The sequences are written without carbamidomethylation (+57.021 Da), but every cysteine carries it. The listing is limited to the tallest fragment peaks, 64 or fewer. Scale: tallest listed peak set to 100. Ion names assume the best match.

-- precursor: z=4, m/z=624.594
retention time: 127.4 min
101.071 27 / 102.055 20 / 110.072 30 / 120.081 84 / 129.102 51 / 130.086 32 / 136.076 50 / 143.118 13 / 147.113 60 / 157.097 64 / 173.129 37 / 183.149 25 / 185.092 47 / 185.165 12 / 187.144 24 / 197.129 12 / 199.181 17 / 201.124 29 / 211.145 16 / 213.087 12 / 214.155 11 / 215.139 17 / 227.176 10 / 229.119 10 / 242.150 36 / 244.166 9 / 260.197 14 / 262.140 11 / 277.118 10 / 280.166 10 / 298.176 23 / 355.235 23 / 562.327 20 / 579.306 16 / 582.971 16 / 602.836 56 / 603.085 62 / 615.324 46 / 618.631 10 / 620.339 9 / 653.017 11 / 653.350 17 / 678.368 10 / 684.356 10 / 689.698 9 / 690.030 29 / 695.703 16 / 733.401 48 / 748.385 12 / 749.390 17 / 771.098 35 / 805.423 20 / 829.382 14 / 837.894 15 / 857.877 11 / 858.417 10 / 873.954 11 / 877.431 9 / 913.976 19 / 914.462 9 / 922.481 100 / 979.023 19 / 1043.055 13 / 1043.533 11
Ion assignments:
147.113 → y1
562.327 → y9^2
684.356 → y11^2
805.423 → y13^2
873.954 → y14^2
582.971 → y14^3
922.481 → y15^2
615.324 → y15^3
979.023 → y16^2
653.017 → y16^3
1043.055 → y17^2
695.703 → y17^3
733.401 → y18^3
771.098 → y19^3
602.836 → y20^4
185.092 → b2
298.176 → b3
129.102 → y1-H2O
130.086 → y1-NH3
913.976 → y15-NH3^2
280.166 → b3-H2O
157.097 → a2
620.339 → precursor-NH3^4
183.149 → internal PL-CO
199.181 → internal LL-CO
211.145 → internal PL
214.155 → internal LQ-CO
227.176 → internal LL
242.150 → internal LQ
355.235 → internal LLQ
101.071 → imm. Q
102.055 → imm. E
110.072 → imm. H
603.085 → y20^4 13C
653.350 → y16^3 13C
Rank 1: SPLLQLPHIEEDNLRRVSNHK (very strong)
Modified residues: none
Monoisotopic mass: 2494.3405 Da
Bonds covered: 11 of 20
Protein: Translocation protein SEC63 homolog (SEC63, Q9UGP8)
Residues: 382-402
Species: Homo sapiens
Precursor neutral mass: 2494.347 Da

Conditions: Species sampled: Homo sapiens. Conditions of this sample: method: Q Exactive, LC-MS/MS. Peptides were generated by digestion with trypsin. Fragment ions were generated by HCD.